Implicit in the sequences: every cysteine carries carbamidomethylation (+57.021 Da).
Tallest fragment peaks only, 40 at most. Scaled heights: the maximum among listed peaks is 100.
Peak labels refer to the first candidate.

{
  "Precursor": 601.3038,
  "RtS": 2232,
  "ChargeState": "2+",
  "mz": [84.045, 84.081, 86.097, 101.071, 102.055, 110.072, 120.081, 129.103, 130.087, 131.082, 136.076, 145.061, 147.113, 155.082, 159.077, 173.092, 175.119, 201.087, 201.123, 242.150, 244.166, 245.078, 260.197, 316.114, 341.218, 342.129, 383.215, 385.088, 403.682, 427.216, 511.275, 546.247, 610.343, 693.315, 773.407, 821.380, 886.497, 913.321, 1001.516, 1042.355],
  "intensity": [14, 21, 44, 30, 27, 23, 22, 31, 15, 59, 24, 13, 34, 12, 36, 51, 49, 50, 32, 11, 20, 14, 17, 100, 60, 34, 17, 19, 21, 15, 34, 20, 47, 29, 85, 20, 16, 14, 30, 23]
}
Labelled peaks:
- Imm-E-H2O, 84.045
- Imm-L/I, 86.097
- Imm-Q, 101.071
- Imm-E, 102.055
- Imm-H, 110.072
- Imm-Y, 136.076
- a2+, 173.092
- y1+, 175.119
- b2+, 201.087
- internal-ED, 245.078
- b3+, 316.114
- y3+, 383.215
- y4+, 511.275
- y5+, 610.343
- y6+, 773.407
- y7+, 886.497
- y8+, 1001.516
Proposed sequence: AEDIYVQAHR
Chance of being right: 0.99
Chemical formula: C52H80N16O17
Calculated monoisotopic mass: 1200.5887 Da
Error: +3.6 ppm
Cleavages seen: 7 of 9
Protein: Large ribosomal subunit protein mL45 (mrpl-45, Q95Y71)
Residues: 180-189
Organism: Caenorhabditis elegans
Neutral mass: 1200.593 Da

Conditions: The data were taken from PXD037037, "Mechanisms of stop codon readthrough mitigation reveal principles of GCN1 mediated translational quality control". The study covers Caenorhabditis elegans and Homo sapiens. Peptides were produced with trypsin as the protease. Instrument and fragmentation method: Q Exactive HF, HCD.